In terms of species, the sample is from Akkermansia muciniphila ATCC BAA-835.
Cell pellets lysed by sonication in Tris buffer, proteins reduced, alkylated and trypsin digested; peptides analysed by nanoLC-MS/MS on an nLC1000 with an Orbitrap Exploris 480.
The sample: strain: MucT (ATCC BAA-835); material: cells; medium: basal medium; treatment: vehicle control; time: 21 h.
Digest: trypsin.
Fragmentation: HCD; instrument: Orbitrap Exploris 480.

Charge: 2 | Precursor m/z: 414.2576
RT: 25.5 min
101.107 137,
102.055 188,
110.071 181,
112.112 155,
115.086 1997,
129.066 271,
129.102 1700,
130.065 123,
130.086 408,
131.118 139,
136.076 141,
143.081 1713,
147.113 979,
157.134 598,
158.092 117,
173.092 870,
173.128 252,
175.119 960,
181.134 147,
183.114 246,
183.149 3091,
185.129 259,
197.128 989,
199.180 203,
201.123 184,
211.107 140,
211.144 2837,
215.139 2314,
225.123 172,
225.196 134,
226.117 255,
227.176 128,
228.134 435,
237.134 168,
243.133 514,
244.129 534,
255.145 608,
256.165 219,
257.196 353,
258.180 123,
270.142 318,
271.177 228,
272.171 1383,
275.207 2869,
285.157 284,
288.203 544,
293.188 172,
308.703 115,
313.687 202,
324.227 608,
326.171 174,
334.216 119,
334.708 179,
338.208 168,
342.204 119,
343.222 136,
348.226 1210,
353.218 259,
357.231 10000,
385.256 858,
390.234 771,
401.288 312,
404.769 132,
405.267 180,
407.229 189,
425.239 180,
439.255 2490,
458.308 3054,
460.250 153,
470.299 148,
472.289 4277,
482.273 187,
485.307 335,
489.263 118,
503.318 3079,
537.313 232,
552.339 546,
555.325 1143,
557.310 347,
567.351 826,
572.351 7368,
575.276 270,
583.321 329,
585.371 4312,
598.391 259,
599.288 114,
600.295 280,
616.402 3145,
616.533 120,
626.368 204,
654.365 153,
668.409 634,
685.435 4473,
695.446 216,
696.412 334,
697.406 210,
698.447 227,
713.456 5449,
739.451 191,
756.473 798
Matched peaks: [(572.351, "y5"), (685.435, "y6"), (458.308, "y4"), (115.086, "a2"), (143.081, "b2"), (555.325, "y5-NH3"), (175.119, "y1"), (756.473, "y7"), (668.409, "y6-NH3"), (288.203, "y2"), (401.288, "y3"), (285.157, "internal LNG"), (271.177, "y2-NH3"), (256.165, "b3"), (739.451, "y7-NH3"), (334.708, "y6-NH3++"), (343.222, "y6++"), (158.092, "y1-NH3")]
Leading candidate: AALNGLLR
Posterior probability: 0.99
Chemical formula: C36H66N12O10 | Matched intensity: 26% | Backbone bonds with an ion: 7 of 7 | Protein: Glutamine-dependent NAD(+) synthetase (nadE, B2UPI0) | Protein positions: 65-72 | Protein's organism: Akkermansia muciniphila | Precursor neutral mass: 826.501 Da